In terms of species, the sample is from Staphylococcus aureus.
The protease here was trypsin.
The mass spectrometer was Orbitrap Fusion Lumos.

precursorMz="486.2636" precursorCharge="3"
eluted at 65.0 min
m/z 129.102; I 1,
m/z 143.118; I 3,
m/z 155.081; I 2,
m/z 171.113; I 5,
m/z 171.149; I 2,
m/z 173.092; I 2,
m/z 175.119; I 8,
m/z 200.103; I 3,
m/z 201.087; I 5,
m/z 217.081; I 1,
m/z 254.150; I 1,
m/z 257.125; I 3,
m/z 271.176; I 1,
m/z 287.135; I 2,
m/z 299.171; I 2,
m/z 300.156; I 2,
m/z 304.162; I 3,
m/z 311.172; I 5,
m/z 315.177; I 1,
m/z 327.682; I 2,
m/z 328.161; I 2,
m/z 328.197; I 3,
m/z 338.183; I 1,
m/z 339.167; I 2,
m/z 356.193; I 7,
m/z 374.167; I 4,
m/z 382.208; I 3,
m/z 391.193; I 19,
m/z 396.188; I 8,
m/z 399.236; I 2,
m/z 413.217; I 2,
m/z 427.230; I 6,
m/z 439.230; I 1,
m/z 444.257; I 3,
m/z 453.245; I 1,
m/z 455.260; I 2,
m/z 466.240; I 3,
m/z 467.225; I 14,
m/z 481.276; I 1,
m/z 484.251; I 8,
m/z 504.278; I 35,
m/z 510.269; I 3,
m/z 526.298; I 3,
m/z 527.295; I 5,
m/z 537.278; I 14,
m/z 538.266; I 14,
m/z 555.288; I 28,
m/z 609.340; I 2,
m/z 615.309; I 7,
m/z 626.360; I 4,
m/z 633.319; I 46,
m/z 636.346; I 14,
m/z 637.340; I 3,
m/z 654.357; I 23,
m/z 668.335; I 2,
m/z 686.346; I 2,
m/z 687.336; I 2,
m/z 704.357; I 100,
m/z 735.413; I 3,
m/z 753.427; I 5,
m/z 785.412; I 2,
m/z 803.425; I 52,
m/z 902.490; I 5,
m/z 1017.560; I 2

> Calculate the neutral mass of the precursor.
1455.769 Da, obtained as 3 × (m/z − 1.00728).

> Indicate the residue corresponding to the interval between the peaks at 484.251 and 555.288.
A residue mass of 71.037, that of alanine (A), matches the observed gap of 71.037.

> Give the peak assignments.
- 143.118: int(AV-CO)
- 171.113: int(AV)
- 173.092: int(AE-CO)
- 175.119: y1
- 200.103: b2
- 201.087: int(AE)
- 217.081: int(SE)
- 257.125: b3
- 287.135: y2-NH3
- 299.171: int(VGAA)
- 300.156: int(VAE)
- 304.162: y2
- 328.197: a4
- 338.183: b4-H2O
- 339.167: b4-NH3
- 356.193: b4
- 374.167: y3-NH3
- 391.193: y3
- 396.188: b5-NH3
- 413.217: b5
- 466.240: b6-H2O
- 467.225: b6-NH3
- 484.251: b6
- 504.278: y4
- 527.295: a7
- 537.278: b7-H2O
- 538.266: b7-NH3
- 555.288: b7
- 615.309: y5-H2O
- 626.360: a8
- 633.319: y5
- 636.346: b8-H2O
- 654.357: b8
- 686.346: y6-H2O
- 687.336: y6-NH3
- 704.357: y6
- 735.413: b9-H2O
- 753.427: b9
- 785.412: y7-H2O
- 803.425: y7
- 902.490: y8

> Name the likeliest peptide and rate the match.
#1 QAGVGAAVVAELSER, probability 99%

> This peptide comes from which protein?
Pyruvate dehydrogenase E1 component subunit beta (pdhB, P0A0A3), residues 266 to 280; number of other genes with the same peptide: 2.

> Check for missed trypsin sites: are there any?
Zero missed sites.